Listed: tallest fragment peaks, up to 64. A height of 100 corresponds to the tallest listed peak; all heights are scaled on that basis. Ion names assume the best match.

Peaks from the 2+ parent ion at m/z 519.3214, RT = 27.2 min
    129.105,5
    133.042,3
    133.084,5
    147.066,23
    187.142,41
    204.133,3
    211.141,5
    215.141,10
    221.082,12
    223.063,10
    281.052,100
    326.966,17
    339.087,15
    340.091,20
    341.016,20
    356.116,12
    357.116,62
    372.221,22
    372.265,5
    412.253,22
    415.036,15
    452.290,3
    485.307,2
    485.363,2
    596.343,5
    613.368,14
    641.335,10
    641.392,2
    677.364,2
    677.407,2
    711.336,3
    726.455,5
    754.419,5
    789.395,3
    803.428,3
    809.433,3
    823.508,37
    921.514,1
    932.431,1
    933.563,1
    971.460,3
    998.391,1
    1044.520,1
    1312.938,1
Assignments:
m/z 187.142: a2
m/z 204.133: y2
m/z 215.141: b2
m/z 372.221: y4
m/z 412.253: y8++
m/z 452.290: int(IPIQ)
m/z 485.307: y5
m/z 596.343: y6-NH3
m/z 613.368: y6
m/z 726.455: y7
m/z 823.508: y8
Assignment: TIPIQLPAGK
Estimated probability: 99%
Elemental formula: C48H84N12O13 | Monoisotopic mass: 1036.6281 Da | Precursor error: +0.2 ppm | Intensity explained: 30% | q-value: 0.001 | From protein: Topless-related protein 3-like isoform X1 (LOC101490269, A0A1S2XWM3) | Protein positions: 952-961 | Species: Cicer arietinum | Stretches of unproven order: T1-I2, P7-A8, G9-K10

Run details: Sample from Cicer arietinum. The proteins underwent trypsin digestion. The measurements were made on TripleTOF 6600.